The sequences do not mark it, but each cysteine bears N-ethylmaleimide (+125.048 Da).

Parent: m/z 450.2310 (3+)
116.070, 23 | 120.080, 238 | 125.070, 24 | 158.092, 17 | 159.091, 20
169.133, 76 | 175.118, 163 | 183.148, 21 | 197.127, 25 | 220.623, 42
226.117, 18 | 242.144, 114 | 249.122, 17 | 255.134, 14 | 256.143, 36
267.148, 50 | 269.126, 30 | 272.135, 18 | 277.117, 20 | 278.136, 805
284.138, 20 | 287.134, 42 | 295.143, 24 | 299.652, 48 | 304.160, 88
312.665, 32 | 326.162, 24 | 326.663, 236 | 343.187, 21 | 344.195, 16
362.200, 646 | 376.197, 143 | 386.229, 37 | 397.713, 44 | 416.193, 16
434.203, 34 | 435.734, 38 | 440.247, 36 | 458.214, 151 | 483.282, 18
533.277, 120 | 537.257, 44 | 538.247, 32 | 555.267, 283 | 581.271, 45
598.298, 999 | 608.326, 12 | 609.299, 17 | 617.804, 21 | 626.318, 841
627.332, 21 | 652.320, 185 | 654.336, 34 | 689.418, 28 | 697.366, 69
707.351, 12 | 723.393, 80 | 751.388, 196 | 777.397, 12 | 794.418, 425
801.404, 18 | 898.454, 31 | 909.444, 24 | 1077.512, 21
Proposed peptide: PWRDPVFFER
Posterior probability: 99%
Modifications: none | Theoretical neutral mass: 1347.6724 Da | Explained intensity: 82% | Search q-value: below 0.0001 | Termini: one end was not made by the enzyme | Order not shown by the fragments: none
Annotation: imm(F) (120.08), y1-NH3 (158.09), imm(W) (159.09), int(PV-CO) (169.13), y1 (175.12), int(PV) (197.13), b3^2+ (220.62), y3^2+ (226.12), int(FE-CO) (249.12), a2 (256.14), int(FF-CO) (267.15), int(RD) (272.14), int(FE) (277.12), b4^2+ (278.14), b2 (284.14), y2-NH3 (287.13), int(FF) (295.14), y4^2+ (299.65), y2 (304.16), b5^2+ (326.66), int(WR) (343.19), int(PVF) (344.20), b6^2+ (376.20), y6^2+ (397.71), y3-NH3 (434.20), int(WRD) (458.21), y8^2+ (533.28), b4-H2O (537.26), b4 (555.27), y4-NH3 (581.27), y4 (598.30), y9-NH3^2+ (617.80), y9^2+ (626.32), b5 (652.32), y5 (697.37), a6 (723.39), b6 (751.39), y6-NH3 (777.40), y6 (794.42), b7 (898.45), y7 (909.44)

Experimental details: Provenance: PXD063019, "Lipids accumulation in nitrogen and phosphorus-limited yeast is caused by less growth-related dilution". Species in the dataset: Yarrowia lipolytica and Rhodotorula toruloides. Sample conditions: strain: IFO0880; material: cells; method: label-free data-dependent acquisition, Orbitrap Fusion Lumos. The proteins underwent trypsin digestion. Precursors were fragmented using HCD.